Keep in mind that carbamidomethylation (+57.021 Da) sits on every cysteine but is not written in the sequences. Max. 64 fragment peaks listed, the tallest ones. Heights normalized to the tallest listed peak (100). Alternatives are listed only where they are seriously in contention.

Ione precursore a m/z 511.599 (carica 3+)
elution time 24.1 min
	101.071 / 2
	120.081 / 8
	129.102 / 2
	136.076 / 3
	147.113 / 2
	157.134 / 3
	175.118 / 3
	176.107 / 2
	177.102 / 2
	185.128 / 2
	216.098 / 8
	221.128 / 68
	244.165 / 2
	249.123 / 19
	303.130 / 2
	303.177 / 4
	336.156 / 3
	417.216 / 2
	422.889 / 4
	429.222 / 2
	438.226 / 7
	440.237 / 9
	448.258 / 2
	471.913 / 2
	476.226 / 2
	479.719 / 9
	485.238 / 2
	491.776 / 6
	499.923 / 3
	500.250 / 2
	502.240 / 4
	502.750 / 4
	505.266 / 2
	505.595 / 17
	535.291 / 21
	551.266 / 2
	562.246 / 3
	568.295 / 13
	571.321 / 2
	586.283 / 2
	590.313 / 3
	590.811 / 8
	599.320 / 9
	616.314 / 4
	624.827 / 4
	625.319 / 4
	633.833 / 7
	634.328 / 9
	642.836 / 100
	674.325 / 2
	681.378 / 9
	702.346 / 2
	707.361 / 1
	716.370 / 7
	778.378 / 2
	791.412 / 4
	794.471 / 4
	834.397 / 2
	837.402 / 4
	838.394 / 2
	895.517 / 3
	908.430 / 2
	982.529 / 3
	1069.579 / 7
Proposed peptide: TFSQSSTLIQHQR [99%]
Molecular formula: C65H105N21O22
Backbone bonds with an ion: 12 of 12
Observed mass: 1531.775 Da
Peak annotations:
101.071	Imm-Q
120.081	Imm-F
175.118	y1
216.098	internal SQ
221.128	a2
249.123	b2
303.130	internal SQS
303.177	y2
336.156	b3
440.237	y3
448.258	y7++
491.776	y8++
505.595	precursor-H2O+++
535.291	y9++
551.266	y4-NH3
568.295	y4
590.313	y10-H2O++
590.811	y10-NH3++
599.320	y10++
633.833	y11-H2O++
634.328	y11-NH3++
642.836	y11++
681.378	y5
707.361	y12-H2O++
716.370	y12++
794.471	y6
834.397	b8-H2O
895.517	y7
1069.579	y9

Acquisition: Sample conditions: run type: standard. Tandem mass spectra were obtained by HCD. The peptides are synthetic standards.